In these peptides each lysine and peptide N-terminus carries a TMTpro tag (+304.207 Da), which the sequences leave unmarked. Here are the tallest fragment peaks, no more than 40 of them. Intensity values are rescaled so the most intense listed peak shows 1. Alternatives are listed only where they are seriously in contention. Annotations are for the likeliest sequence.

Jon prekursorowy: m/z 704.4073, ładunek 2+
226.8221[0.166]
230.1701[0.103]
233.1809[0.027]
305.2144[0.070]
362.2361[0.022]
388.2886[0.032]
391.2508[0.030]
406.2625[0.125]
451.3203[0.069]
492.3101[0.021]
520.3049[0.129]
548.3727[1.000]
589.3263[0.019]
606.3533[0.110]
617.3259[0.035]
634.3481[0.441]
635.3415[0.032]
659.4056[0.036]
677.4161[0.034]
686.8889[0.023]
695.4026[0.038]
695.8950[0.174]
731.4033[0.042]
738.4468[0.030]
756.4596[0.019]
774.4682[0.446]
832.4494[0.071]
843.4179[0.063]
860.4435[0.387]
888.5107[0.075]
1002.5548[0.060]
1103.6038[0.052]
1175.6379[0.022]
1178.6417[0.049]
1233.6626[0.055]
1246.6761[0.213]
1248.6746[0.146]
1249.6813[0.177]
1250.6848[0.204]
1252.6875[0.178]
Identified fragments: y1 at 451.3203; y2 at 548.3727; y3 at 677.4161; y4 at 774.4682; y5 at 888.5107; y6 at 1002.5548; b1 at 406.2625; b2 at 520.3049; b3 at 634.3481; b4 at 731.4033; b5 at 860.4435; y3-H2O at 659.4056; y4-H2O at 756.4596; b3-NH3 at 617.3259; b5-NH3 at 843.4179; a2 at 492.3101; a3 at 606.3533; a5 at 832.4494; parent-H2O^2 at 695.4026; parent-NH3^2 at 695.8950; cleaved tag at 305.2144
Best candidate: TNNPEPK
ID confidence: very strong, 99%
Other possibilities: nothing close
Mods: only the fixed ones
Elemental formula: C49[13C]14H104N12[15N]4O19
Calculated mass: 1406.8015 Da
Backbone bonds with an ion: 6 of 6
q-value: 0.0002
Species: Bdellovibrio bacteriovorus
Observed mass: 1406.800 Da
Order not shown by the fragments: none

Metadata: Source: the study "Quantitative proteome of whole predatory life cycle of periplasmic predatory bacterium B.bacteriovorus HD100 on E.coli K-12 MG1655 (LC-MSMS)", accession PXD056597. Taxon: Bdellovibrio bacteriovorus HD100. The sample: strain: HD100 and K-12 MG1655; material: cell pellet; genotype: wild type; medium: Ca/HEPES buffer. The protein sample was treated with trypsin for digestion. Tandem mass spectra were obtained on Orbitrap Fusion Lumos.